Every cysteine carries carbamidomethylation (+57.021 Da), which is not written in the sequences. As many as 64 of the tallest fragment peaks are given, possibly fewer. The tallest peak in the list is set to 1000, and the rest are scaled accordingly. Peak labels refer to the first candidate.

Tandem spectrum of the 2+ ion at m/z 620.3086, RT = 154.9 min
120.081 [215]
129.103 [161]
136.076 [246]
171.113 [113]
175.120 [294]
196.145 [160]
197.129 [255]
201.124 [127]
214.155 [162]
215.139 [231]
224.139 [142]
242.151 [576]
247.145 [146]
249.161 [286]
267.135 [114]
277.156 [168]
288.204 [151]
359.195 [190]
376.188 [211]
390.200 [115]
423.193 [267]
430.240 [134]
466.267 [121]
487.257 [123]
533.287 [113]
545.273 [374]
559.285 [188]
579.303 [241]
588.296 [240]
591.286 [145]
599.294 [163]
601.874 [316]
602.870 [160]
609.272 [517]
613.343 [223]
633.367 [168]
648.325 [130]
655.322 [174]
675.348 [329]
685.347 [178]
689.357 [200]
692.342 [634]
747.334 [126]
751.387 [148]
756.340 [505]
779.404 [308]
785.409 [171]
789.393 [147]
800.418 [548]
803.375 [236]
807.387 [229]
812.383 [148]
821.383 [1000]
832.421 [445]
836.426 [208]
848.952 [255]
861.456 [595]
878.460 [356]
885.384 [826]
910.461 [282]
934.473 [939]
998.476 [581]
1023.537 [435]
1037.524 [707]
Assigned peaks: imm F (120.08), y1-H2O (129.10), a2 (214.16), b2-H2O (224.14), b2 (242.15), y3-CH4SO (359.20), int. IEF (390.20), y3 (423.19), b4-H2O (466.27), y4-CH4SO (545.27), y4 (609.27), y5-CH4SO (692.34), y5 (756.34), y6-CH4SO (821.38), y6 (885.38), y7-CH4SO (934.47), y7 (998.48)
Proposed peptides:
#1 QLIEFWM(ox)EK (99%)
Mods: oxidation on M7; Chemical formula: C58H86N12O16S; Calculated mass: 1238.6005 Da; Precursor error: +1.7 ppm; Matched intensity: 40%; Bonds covered: 5 of 8; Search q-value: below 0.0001; Protein: Sedoheptulose-1,7 bisphosphatase, putative (BN1205_061570, B9PW60); Species: Toxoplasma gondii; Stretches of unproven order: Q1-L2, M7-K9

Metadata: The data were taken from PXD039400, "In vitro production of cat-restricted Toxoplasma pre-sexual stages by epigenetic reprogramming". Species listed for the study: Homo sapiens and Toxoplasma gondii RH. Conditions of this sample: strain: RH AP2XII-1 mAID / AP2XI-2 mAID; material: infected human foreskin fibroblast cells; genotype: AP2XII-1 and AP2XI-2 conditional double knockdown (auxin-inducible degron); treatment: indole-3-acetic acid (AP2 depletion); time: 48 h; medium: DMEM with 10% fetal bovine serum. Proteins were subjected to digestion with trypsin. Instrument = Q Exactive HF.